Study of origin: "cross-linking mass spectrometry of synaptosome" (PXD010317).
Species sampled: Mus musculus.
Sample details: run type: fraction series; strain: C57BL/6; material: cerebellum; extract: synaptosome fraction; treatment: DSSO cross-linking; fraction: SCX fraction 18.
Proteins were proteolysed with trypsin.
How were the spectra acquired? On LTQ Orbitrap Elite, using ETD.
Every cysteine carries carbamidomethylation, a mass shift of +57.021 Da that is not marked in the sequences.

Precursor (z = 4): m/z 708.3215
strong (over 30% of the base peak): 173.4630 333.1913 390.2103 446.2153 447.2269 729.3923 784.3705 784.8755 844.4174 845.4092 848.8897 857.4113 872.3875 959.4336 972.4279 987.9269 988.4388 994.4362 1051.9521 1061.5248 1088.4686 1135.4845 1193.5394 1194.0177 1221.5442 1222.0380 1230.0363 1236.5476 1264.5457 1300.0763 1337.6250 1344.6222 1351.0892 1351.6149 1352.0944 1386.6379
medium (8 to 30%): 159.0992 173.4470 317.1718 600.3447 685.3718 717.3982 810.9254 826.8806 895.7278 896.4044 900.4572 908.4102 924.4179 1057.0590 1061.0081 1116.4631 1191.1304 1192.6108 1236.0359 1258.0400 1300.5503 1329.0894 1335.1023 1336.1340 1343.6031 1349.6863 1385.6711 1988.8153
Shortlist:
#1 ESRLPEDDERPPEEYDQPWEWK [99%]
Mods: none | Formula: C125H176N32O44 | Precursor mass error: +1.8 ppm | Bond coverage: 15 of 21 | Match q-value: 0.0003 | From protein: SH2 domain-containing adapter protein F (Shf, Q8CG80) | Location: 50-71 | Species: Mus musculus | Measured neutral mass: 2829.257 Da | Residues whose order the peaks leave open: S2-R3, L4-P5, R10-E13, P18-W19
Fragment assignments: [(333.1913, "y2"), (317.1718, "z2"), (446.2153, "z3"), (857.4113, "z6"), (972.4279, "z7"), (1135.4845, "z8"), (1264.5457, "z9"), (872.3875, "z13^2+"), (994.4362, "z15^2+"), (1116.4631, "z17^2+"), (1221.5442, "z19^2+"), (895.7278, "z21^3+"), (390.2103, "c3"), (600.3447, "c5"), (729.3923, "c6"), (844.4174, "c7"), (959.4336, "c8"), (1088.4686, "c9"), (784.3705, "c13^2+"), (848.8897, "c14^2+"), (987.9269, "c16^2+"), (1051.9521, "c17^2+"), (1193.5394, "c19^2+"), (1258.0400, "c20^2+"), (1351.0892, "c21^2+"), (784.8755, "c13^2+ isotope"), (1222.0380, "z19^2+ isotope")]